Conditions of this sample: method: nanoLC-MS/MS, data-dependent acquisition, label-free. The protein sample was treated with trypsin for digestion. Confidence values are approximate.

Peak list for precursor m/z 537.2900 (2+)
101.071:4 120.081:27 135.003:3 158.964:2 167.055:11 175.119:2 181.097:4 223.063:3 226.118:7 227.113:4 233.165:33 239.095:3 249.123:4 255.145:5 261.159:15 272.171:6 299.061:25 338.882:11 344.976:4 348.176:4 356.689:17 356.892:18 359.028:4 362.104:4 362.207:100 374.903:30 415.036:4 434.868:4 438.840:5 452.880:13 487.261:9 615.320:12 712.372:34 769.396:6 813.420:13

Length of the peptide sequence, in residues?
Residues: 9.

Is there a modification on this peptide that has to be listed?
None to report.

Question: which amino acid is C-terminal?
R (arginine).

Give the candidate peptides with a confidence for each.
1. IFTPQTNPR	secure, 99%

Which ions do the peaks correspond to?
175.12: y(1), 272.17: y(2), 487.26: y(4), 615.32: y(5), 712.37: y(6), 356.69: y(6)^2+, 813.42: y(7), 261.16: b(2), 362.21: b(3), 255.15: y(2)-NH3, 348.18: y(6)-NH3^2+, 233.17: a(2), 226.12: int(PQ), 249.12: int(FT), 101.07: immonium Q, 120.08: immonium F

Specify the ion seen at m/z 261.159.
You are looking at b(2) at m/z 261.159, which corresponds to the first 2 residues (IF), charge 1+.

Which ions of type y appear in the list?
y1, y2, y4, y5, y6 and y7.